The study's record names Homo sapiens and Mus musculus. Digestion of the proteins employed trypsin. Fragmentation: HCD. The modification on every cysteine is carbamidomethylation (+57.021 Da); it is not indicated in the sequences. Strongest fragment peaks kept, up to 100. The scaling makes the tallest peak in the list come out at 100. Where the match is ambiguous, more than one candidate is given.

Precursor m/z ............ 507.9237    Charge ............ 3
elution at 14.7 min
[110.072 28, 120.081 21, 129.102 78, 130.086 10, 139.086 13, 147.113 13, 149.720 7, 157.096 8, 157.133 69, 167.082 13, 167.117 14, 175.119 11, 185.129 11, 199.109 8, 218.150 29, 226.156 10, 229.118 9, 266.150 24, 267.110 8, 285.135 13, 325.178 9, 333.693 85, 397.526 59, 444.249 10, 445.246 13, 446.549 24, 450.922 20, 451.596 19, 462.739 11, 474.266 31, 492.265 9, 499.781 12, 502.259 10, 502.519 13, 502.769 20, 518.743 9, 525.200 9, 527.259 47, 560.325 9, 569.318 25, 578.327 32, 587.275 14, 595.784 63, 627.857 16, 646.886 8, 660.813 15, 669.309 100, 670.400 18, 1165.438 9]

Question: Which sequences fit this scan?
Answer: {"AIFHEEEPRHTR": 0.99}

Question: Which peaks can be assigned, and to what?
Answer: 110.07 -> Imm-H; 120.08 -> Imm-F; 157.13 -> a2; 167.12 -> b2-H2O; 175.12 -> y1; 185.13 -> b2; 267.11 -> internal-HE; 285.14 -> internal-FH; 325.18 -> y5-NH3(2+); 333.69 -> y5(2+); 397.53 -> y9(3+); 446.55 -> y10(3+); 462.74 -> y7(2+); 492.27 -> internal-PRHT; 518.74 -> y8-NH3(2+); 527.26 -> y8(2+); 569.32 -> y4; 587.28 -> y9-NH3(2+); 595.78 -> y9(2+); 660.81 -> y10-NH3(2+); 669.31 -> y10(2+)